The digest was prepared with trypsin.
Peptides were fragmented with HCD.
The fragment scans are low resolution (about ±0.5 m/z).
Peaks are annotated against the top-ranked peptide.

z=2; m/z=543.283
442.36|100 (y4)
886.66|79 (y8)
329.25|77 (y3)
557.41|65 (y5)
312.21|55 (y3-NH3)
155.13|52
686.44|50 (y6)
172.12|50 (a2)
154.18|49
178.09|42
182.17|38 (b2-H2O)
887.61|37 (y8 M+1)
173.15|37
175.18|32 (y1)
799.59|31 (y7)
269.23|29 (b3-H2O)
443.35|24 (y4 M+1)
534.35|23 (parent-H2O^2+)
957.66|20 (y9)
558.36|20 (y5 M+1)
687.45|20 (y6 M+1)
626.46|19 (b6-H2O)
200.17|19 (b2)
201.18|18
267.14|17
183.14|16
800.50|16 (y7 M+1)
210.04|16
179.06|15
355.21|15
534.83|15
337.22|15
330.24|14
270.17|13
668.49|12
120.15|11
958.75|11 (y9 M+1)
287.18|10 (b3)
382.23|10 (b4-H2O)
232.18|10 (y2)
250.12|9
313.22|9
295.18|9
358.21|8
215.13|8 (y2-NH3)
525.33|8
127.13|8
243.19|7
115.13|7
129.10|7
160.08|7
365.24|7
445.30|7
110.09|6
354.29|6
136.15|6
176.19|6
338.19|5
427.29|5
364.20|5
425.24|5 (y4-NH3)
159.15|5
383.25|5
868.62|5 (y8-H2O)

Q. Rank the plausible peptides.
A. QASLEDIPGR
Probability: 99%

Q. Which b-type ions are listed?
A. b2 and b3.

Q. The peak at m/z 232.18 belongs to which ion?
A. m/z 232.18 is labelled y2, which refers to the last 2 residues (GR), charge 1+.